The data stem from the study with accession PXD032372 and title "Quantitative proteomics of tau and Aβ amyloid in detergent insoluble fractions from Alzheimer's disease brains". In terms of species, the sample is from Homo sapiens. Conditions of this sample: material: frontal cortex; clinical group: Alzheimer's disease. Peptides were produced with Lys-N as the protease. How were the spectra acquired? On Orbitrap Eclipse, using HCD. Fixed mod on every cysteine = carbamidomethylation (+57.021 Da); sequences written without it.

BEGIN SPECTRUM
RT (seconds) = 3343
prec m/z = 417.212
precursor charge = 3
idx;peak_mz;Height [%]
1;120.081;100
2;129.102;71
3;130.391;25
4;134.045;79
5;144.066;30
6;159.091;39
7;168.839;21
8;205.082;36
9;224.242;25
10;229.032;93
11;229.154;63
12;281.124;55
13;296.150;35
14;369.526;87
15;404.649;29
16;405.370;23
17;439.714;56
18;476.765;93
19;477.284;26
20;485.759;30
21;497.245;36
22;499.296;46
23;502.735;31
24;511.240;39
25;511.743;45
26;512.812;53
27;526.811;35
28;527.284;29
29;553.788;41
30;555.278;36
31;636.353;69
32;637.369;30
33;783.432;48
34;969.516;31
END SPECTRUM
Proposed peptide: [+42.0106]-THWFHRNPL (confidence 0.99)
PTMs: acetylation on the N-terminus
Calculated monoisotopic mass: 1248.6152 Da
Cleavages seen: 6 of 8
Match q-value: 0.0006
Organism: Homo sapiens
Observed mass: 1248.614 Da
Order not fixed by the main ion series: R6-N7, P8-L9
Marked peaks: 120.081 is imm(F) | 144.066 is b_1 | 159.091 is imm(W) | 229.154 is y_2 | 281.124 is b_2 | 369.526 is y_8^3 | 499.296 is y_4 | 502.735 is b_7-17^2 | 511.240 is b_7^2 | 511.743 is b_7^2 13C | 553.788 is y_8^2 | 555.278 is int. FHRN | 636.353 is y_5 | 783.432 is y_6 | 969.516 is y_7